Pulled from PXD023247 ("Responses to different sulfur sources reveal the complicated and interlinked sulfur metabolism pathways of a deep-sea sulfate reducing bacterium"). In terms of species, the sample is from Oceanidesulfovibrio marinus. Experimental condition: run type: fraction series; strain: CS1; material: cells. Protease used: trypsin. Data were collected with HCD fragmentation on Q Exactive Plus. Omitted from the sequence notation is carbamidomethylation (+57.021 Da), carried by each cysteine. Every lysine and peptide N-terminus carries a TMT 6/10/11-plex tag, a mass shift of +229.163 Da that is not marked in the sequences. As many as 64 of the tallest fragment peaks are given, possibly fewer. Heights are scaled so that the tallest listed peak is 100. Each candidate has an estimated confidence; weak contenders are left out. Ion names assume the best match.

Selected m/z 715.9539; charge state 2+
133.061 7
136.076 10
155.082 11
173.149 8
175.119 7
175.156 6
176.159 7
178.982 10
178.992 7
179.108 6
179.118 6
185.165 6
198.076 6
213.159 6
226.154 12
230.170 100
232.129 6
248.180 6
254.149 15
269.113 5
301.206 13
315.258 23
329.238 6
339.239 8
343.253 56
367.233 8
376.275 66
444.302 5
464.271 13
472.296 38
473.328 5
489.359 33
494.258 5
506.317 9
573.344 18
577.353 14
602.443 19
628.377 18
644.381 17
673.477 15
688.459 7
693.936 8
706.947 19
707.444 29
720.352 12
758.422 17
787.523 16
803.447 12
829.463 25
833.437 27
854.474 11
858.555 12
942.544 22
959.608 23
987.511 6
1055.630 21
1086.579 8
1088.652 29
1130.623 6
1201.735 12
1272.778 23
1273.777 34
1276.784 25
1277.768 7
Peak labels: 376.28 y1, 489.36 y2, 602.44 y3, 673.48 y4, 787.52 y5, 858.56 y6, 959.61 y7, 1088.65 y8, 343.25 b1, 472.30 b2, 573.34 b3, 644.38 b4, 758.42 b5, 829.46 b6, 942.54 b7, 1055.63 b8, 315.26 a1, 444.30 a2, 706.95 precursor-H2O++, 707.44 precursor-NH3++, 230.17 tag ion
Best candidate: IETANALLK
Reliability: confident, 99%
Other contenders: n/a
Modifications: only the fixed ones | Monoisotopic mass: 1429.8910 Da | Mass error: +1.6 ppm | Explained intensity: 58% | Bond coverage: 8 of 8 | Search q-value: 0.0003 | Precursor neutral mass: 1429.893 Da | Order taken from the database: none